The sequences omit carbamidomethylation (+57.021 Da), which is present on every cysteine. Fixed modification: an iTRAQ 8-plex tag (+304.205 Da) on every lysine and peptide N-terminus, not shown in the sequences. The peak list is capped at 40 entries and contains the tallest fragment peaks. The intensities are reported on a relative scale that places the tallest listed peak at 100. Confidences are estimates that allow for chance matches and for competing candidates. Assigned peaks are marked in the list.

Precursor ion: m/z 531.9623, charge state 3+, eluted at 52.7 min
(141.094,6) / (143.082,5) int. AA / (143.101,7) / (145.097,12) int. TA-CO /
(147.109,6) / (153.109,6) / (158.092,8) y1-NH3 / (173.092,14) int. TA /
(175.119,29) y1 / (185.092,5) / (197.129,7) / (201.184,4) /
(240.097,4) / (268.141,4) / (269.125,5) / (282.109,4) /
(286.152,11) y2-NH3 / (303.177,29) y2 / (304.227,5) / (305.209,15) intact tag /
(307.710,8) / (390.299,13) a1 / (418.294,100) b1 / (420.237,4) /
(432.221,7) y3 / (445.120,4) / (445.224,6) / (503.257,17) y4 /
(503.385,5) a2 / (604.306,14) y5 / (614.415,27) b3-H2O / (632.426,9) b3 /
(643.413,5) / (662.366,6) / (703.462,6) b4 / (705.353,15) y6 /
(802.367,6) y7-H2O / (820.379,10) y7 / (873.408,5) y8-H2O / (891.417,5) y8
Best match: LITAADTTAEQR (confidence 0.99)
Elemental formula: C60[13C]7H116N19[15N]O24
Monoisotopic mass: 1592.8677 Da
Backbone bonds with an ion: 10 of 11
From protein: DNA methyltransferase 1-associated protein 1 (Dmap1, F7FQE3)
Observed mass: 1592.865 Da

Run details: The sample was prepared from Rattus rattus. The protease here was trypsin. MS2 spectra: HCD, acquired on LTQ Orbitrap Velos.